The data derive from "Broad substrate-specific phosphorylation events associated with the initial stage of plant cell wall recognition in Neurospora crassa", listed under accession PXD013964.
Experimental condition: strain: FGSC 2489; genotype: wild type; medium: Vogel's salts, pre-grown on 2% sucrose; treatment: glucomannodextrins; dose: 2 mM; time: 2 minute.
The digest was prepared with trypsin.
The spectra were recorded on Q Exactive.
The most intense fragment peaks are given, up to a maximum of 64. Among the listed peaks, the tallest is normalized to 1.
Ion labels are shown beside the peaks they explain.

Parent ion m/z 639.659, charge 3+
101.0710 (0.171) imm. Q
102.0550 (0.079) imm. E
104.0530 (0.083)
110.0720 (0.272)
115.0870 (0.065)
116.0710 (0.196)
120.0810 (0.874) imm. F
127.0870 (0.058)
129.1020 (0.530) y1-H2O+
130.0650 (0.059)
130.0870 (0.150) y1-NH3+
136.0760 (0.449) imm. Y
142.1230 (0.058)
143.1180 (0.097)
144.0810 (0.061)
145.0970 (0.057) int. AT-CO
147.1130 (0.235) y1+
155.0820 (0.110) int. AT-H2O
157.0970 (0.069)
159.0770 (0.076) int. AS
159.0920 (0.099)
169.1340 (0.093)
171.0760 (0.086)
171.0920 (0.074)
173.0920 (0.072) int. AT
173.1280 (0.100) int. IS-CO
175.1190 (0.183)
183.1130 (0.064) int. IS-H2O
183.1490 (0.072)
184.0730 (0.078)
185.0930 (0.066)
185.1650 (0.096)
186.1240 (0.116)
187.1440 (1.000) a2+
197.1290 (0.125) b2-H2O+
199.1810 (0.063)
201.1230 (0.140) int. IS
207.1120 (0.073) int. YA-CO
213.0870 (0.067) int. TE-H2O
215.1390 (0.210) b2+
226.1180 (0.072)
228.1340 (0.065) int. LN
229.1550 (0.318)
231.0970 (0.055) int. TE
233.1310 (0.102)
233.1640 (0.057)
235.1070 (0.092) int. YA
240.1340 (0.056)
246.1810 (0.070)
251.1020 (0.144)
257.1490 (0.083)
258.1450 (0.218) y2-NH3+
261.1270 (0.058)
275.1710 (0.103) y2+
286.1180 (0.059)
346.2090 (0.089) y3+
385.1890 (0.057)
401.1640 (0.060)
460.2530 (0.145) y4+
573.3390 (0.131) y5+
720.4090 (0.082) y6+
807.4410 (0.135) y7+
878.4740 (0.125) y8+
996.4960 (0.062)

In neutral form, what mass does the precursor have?
By the relation M = (m/z − 1.00728) × 3, M is 1915.955 Da.

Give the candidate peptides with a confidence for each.
1) TISTETYATAASFLNAQK | 99%

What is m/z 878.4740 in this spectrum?
At m/z 878.4740 the ion is y8+, which denotes the last 8 residues (ASFLNAQK), charge 1+.

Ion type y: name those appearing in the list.
y1, y2, y3, y4, y5, y6, y7 and y8.